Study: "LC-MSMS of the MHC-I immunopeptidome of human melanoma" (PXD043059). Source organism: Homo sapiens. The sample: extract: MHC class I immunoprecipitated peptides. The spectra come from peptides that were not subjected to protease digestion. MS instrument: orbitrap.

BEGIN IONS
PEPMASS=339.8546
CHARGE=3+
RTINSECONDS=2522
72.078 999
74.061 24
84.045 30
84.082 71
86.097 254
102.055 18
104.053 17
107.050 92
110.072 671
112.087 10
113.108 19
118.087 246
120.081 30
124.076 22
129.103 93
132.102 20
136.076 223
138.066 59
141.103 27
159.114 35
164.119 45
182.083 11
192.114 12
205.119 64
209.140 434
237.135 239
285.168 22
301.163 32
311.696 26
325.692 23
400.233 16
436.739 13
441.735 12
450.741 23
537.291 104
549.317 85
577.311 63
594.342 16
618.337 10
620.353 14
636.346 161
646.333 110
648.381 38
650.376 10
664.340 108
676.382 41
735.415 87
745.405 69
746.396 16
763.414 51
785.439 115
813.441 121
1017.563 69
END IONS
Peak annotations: 86.097 is imm. L/I, 110.072 is imm. H, 112.087 is imm. R-NH3, 118.087 is y1, 136.076 is imm. Y, 205.119 is y2, 209.140 is a2, 237.135 is b2, 301.163 is int GSR, 325.692 is b6++, 400.233 is int VGSR, 441.735 is b8-H2O++, 450.741 is b8++, 537.291 is b5, 650.376 is b6, 763.414 is y7-H2O, 813.441 is b7
Leading candidate: HVGSRLYSV
Estimated confidence: 0.99
Theoretical neutral mass: 1016.5403 Da | Matched intensity: 49% | Backbone bonds with an ion: 5 of 8 | Source protein: Filamin-A (FLNA, P21333) | Protein's organism: Homo sapiens | Residues whose order the peaks leave open: H1-V2, G3-R5